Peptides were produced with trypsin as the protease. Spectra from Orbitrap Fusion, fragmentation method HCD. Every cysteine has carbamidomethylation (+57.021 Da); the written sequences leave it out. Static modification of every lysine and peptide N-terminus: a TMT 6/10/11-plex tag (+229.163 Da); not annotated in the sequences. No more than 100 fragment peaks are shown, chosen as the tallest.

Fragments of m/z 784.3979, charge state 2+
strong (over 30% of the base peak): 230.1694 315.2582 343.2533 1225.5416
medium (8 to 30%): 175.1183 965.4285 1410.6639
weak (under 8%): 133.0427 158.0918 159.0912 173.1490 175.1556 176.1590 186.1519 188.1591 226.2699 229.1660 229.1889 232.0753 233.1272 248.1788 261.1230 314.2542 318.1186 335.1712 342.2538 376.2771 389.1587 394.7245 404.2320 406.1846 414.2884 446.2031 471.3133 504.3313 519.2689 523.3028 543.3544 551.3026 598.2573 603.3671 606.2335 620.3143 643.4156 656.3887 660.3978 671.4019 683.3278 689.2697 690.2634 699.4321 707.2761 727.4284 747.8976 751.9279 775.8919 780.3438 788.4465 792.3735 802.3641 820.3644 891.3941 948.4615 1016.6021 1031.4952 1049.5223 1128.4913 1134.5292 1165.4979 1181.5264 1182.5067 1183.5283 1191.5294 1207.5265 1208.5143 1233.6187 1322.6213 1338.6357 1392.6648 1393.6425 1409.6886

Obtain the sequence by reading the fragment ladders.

Precursor m/z 784.3979 at 2+ works out to 1566.781 Da neutral mass.

The y-ion series, read from the C-terminus, with a start of 19.018 (water plus a proton):
y1 175.1183: +156.1005 = R
y3 406.1846: +231.0663 = possibly A + C(+57.02) (order not shown)
y4 519.2689: +113.0843 = L/I
y5 620.3143: +101.0454 = T
y6 780.3438: +160.0295 = C(+57.02)
y8 965.4285: +185.0847 = possibly A + N, or G + Q (order not shown)
y9 1128.4913: +163.0628 = Y
y10 1225.5416: +97.0503 = P
End of the y ladder to MH+: 342.25 = L/I with the terminal +229.16

Series: b; read from: N-terminus; start: a proton (1.007):
b1 343.2533: +342.2460 = L/I with the terminal +229.16
b3 603.3671: +260.1138 = possibly L/I + M(+15.99), or P + Y (order not shown)
b5 788.4465: +185.0794 = possibly A + N, or G + Q (order not shown)
b7 1049.5223: +261.0758 = possibly C(+57.02) + T, or M(+15.99) + N (order not shown)

What the steps support is LPY(185.0794 Da)CTL(231.0663 Da)R; they leave the rest open. Any L could be I.

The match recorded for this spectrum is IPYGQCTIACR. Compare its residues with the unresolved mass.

185.0794 Da is GQ, whose residues add up to 185.080.
231.0663 Da is AC[+57.0215], whose residues add up to 231.068.
The whole peptide comes to 1566.785 Da, against 1566.781 measured.

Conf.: 0.99
Peak labels: 133.0427 is immonium C(cam), 158.0918 is y1-NH3+, 175.1183 is y1+, 230.1694 is whole tag, 232.0753 is int AC, 233.1272 is int PY-CO, 261.1230 is int PY, 315.2582 is a1+, 318.1186 is y2-NH3+, 343.2533 is b1+, 389.1587 is y3-NH3+, 406.1846 is y3+, 446.2031 is int PYGQ, 519.2689 is y4+, 603.3671 is b3+, 606.2335 is int PYGQC, 620.3143 is y5+, 707.2761 is int PYGQCT, 775.8919 is precursor-NH3++, 780.3438 is y6+, 788.4465 is b5+, 965.4285 is y8+, 1049.5223 is b7+, 1128.4913 is y9+, 1207.5265 is y10-H2O+, 1208.5143 is y10-NH3+, 1225.5416 is y10+